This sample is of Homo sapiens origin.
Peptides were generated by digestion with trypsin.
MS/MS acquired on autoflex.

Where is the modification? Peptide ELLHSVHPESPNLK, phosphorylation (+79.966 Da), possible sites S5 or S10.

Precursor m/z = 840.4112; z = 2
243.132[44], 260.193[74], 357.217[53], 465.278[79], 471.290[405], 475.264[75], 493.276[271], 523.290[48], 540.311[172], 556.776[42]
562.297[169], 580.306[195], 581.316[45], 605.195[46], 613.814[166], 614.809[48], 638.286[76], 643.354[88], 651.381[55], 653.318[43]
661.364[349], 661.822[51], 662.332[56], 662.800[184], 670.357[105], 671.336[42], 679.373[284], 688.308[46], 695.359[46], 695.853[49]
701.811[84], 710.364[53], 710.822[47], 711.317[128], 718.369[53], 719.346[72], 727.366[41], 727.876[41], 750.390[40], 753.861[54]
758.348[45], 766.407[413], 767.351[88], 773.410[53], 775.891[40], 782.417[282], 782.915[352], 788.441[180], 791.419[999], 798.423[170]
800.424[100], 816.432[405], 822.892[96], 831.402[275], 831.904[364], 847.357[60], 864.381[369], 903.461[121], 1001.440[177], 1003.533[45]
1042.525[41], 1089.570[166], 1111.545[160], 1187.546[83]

S10 carries the modification: ELLHSVHPES(ph)PNLK. Evidence: b6 at 679.373, b7 at 816.432 and y7 at 864.381. Fits S10. Does not fit S5.

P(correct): 0.99
Peaks accounted for: 260.193 y2 +LK; 471.290 y4 +PN; 638.286 y5 +S(ph); 864.381 y7 +PE; 1001.440 y8 +H; 1187.546 y10 +SV; 662.800 y11 2+ +H; 719.346 y12 2+ +L; 775.891 y13 2+ +L; 243.132 b2 +EL; 493.276 b4 +LH; 580.306 b5 +S; 679.373 b6 +V; 816.432 b7 +H; 1042.525 b9 +PE; 710.822 b12 2+ +S(ph)PN; 767.351 b13 2+ +L; 357.217 y3-NH3; 540.311 y5-H3PO4; 766.407 y7-H3PO4; 847.357 y7-NH3; 903.461 y8-H3PO4; 1089.570 y10-H3PO4; 613.814 y11-H3PO4 2+; 670.357 y12-H3PO4 2+; 475.264 b4-H2O; 562.297 b5-H2O; 661.364 b6-H2O; 798.423 b7-H2O; 1111.545 b10-H3PO4; 661.822 b12-H3PO4 2+; 701.811 b12-H2O 2+; 718.369 b13-H3PO4 2+; 758.348 b13-H2O 2+; 465.278 a4; 651.381 a6; 788.441 a7; 791.419 p-H3PO4 2+; 831.402 p-H2O 2+; 831.904 p-NH3 2+; 605.195 PES(ph)PN internal